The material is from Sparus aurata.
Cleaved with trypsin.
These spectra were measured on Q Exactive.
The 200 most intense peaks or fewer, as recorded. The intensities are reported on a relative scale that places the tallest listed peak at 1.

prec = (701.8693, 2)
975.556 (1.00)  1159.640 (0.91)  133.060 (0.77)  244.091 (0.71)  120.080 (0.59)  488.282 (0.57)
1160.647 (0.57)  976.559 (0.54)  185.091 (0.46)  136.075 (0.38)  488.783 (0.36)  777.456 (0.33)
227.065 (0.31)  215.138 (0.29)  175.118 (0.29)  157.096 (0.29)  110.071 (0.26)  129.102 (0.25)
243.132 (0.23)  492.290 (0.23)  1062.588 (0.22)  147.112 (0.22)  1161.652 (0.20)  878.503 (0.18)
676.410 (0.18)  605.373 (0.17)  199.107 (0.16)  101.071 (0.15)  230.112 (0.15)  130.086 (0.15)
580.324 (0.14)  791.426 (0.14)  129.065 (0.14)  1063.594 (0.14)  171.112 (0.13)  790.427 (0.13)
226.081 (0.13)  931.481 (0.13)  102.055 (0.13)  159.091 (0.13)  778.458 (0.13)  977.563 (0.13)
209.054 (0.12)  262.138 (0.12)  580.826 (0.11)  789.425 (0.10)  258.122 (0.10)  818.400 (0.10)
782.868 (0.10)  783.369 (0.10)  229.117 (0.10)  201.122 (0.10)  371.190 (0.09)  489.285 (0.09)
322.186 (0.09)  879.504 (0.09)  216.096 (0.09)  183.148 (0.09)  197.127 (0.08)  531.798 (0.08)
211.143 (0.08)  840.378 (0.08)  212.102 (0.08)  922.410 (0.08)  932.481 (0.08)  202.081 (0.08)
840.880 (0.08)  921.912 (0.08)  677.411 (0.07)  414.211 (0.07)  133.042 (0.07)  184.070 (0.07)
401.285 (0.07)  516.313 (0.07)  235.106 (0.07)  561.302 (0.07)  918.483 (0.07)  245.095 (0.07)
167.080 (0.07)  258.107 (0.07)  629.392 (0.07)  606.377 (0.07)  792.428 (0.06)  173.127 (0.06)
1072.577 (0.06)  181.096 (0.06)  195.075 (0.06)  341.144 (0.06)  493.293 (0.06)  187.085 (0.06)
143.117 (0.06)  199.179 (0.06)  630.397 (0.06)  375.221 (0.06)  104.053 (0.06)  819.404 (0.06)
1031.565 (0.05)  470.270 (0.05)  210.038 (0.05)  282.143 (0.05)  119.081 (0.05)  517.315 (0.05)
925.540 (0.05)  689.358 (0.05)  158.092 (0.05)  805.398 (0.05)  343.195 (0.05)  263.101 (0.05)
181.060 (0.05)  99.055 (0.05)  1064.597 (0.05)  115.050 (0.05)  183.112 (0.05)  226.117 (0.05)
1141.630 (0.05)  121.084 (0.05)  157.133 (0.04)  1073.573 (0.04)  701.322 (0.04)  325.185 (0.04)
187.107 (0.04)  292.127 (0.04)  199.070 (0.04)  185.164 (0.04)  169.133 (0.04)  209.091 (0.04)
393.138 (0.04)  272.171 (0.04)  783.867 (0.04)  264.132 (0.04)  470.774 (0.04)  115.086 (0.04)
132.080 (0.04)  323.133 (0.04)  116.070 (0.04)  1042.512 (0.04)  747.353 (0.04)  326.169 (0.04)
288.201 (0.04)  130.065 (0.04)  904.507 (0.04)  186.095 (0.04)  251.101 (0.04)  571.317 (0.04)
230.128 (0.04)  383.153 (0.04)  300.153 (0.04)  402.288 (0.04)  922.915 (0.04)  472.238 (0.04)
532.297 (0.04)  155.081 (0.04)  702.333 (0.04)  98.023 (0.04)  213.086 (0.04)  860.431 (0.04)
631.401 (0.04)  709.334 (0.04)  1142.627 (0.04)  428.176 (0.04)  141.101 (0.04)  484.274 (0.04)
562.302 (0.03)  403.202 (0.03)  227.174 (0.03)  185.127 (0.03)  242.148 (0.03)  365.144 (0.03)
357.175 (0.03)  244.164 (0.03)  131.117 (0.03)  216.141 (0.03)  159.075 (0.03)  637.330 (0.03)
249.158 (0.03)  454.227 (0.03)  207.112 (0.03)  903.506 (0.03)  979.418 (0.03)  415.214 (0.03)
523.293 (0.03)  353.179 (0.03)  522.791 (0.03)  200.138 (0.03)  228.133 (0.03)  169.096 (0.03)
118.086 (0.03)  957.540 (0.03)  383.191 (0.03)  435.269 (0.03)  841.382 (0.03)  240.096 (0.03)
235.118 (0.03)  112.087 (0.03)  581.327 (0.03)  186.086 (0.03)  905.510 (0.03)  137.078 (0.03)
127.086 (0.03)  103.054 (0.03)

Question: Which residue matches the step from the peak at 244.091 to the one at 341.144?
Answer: The gap is 97.053, which matches proline (P), residue mass 97.053.

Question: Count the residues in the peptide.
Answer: Residue count: 13.

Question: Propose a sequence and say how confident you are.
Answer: DQPSPTTALGIFR, probability 99%

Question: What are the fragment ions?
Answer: Imm-Q at 101.071; Imm-R-NH3 at 112.087; Imm-F at 120.080; Imm-F M+1 at 121.084; int(LG-CO) at 143.117; int(PS-CO) at 157.096; int(AL-CO) at 157.133; y1-NH3 at 158.092; int(PS-H2O) at 167.080; int(LG) at 171.112; y1 at 175.118; int(PT-H2O) at 181.096; int(PS) at 185.091; int(AL) at 185.127; int(PT) at 199.107; a2 at 216.096; b2-H2O at 226.081; int(QP) at 226.117; b2-NH3 at 227.065; int(ALG) at 242.148; b2 at 244.091; b2 M+1 at 245.095; int(PSP-H2O) at 264.132; int(PSP) at 282.143; int(PTT) at 300.153; y2 at 322.186; b3-H2O at 323.133; b3 at 341.144; int(TALG) at 343.195; int(PTTA) at 371.190; int(PSPT) at 383.191; b4 at 428.176; y3 at 435.269; int(PTTAL) at 484.274; y9^2 at 488.282; y9^2 M+1 at 488.783; y9^2 M+2 at 489.285; y4 at 492.290; y4 M+1 at 493.293; y10-H2O^2 at 522.791; y10-H2O^2 M+1 at 523.293; y10^2 at 531.798; y10^2 M+1 at 532.297; y11-H2O^2 at 571.317; y11^2 at 580.324; y11^2 M+1 at 580.826; y11^2 M+2 at 581.327; y5 at 605.373; y5 M+1 at 606.377; y6 at 676.410; y6 M+1 at 677.411; y7 at 777.456; y7 M+1 at 778.458; y8 at 878.503; y8 M+1 at 879.504; y9-H2O at 957.540; y9 at 975.556; y9 M+1 at 976.559; y9 M+2 at 977.563; y10 at 1062.588; y10 M+1 at 1063.594; y10 M+2 at 1064.597; y11-H2O at 1141.630; y11-H2O M+1 at 1142.627; y11 at 1159.640; y11 M+1 at 1160.647; y11 M+2 at 1161.652
Probable co-eluting peptide: LETQLEQWLDK [z=2] - y1 at 147.112; b2 at 243.132; y2 at 262.138; y3 at 375.221; b4 at 472.238; y4 at 561.302; y5 at 689.358; y6 at 818.400; y7 at 931.481